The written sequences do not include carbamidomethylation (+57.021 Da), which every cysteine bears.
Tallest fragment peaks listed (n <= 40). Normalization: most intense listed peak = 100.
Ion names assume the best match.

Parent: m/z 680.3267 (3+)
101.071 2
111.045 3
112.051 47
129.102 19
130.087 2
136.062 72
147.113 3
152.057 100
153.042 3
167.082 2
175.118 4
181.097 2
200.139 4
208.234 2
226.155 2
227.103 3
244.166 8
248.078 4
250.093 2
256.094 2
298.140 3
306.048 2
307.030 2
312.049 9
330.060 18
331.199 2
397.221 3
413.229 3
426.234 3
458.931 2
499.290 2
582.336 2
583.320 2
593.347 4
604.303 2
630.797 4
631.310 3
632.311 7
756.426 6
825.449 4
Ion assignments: y1 +K at 147.113 | y2 +P at 244.166 | y3 +S at 331.199 | y7 at 756.426 | b2 +KA at 200.139 | y1-H2O at 129.102 | y1-NH3 at 130.087 | y2-H2O at 226.155 | y8-H3PO4 at 825.449 | y8-H3PO4(2+) at 413.229 | b4-H3PO4 at 397.221 | b6-H3PO4 at 593.347 | imm. Q at 101.071
Match: KAQS(+79.97)PVPEAKS(+79.97)PTVQSPK - very likely, 90%
Modified residues: phosphorylation on S4 and phosphorylation on S11
Monoisotopic mass: 2037.9537 Da
Precursor error: +2.2 ppm
Share of listed intensity explained: 17%
Bonds covered: 5 of 17
Protein: S-adenosyl-L-methionine-dependent methyltransferase (NCU05832, V5IMW3)
Position in protein: 8-25
Species: Neurospora crassa
Measured neutral mass: 2037.958 Da
Residues the ladder does not order: K1-A2, Q3-S11, P12-Q15

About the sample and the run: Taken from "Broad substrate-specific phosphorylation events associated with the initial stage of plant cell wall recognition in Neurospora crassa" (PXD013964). Sample from Neurospora crassa. Recorded for this sample: strain: FGSC 2489; genotype: wild type; medium: Vogel's salts, pre-grown on 2% sucrose; treatment: glucomannodextrins; dose: 2 mM; time: 2 minute; extract: IMAC phosphopeptide enrichment. The protein sample was treated with trypsin for digestion. Run on Q Exactive.